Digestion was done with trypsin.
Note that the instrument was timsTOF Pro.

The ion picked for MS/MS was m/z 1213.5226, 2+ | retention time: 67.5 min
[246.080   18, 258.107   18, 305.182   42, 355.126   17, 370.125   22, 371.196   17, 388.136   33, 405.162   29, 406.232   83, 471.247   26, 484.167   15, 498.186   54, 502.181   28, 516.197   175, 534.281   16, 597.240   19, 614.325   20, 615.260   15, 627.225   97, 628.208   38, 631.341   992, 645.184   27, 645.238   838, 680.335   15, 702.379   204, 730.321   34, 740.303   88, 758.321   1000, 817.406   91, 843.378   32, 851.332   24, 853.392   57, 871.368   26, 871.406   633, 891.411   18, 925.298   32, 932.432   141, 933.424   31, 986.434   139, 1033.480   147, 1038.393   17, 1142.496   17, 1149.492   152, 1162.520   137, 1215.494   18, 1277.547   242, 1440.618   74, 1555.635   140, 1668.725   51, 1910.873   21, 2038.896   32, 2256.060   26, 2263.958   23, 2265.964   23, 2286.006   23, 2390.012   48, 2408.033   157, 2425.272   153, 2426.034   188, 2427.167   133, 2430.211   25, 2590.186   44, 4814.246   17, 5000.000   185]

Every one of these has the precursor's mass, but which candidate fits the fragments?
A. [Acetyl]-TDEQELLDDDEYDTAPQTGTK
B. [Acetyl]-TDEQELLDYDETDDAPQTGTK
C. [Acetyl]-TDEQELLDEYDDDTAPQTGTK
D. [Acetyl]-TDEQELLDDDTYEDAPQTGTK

Candidate B. Matched b and y ions by option: 17 for A, 23 for B, 18 for C and 18 for D.

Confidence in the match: secure
Annotation:
- 258.107: internal-EQ
- 305.182: y(3)+
- 370.125: b(3)-H2O+
- 371.196: internal-QEL
- 388.136: b(3)+
- 406.232: y(4)+
- 471.247: internal-ELLD
- 498.186: b(4)-H2O+
- 502.181: internal-DEQE
- 516.197: b(4)+
- 534.281: y(5)+
- 614.325: y(6)-NH3+
- 627.225: b(5)-H2O+
- 628.208: b(5)-NH3+
- 631.341: y(6)+
- 645.238: b(5)+
- 702.379: y(7)+
- 740.303: b(6)-H2O+
- 758.321: b(6)+
- 817.406: y(8)+
- 853.392: b(7)-H2O+
- 871.406: b(7)+
- 891.411: y(16)++
- 932.432: y(9)+
- 986.434: b(8)+
- 1033.480: y(10)+
- 1149.492: b(9)+
- 1162.520: y(11)+
- 1277.547: y(12)+
- 1440.618: y(13)+
- 1555.635: y(14)+
- 1668.725: y(15)+
- 1910.873: y(17)+
- 2038.896: y(18)+
- 2265.964: y(20)-NH3+
- 2426.034: parent+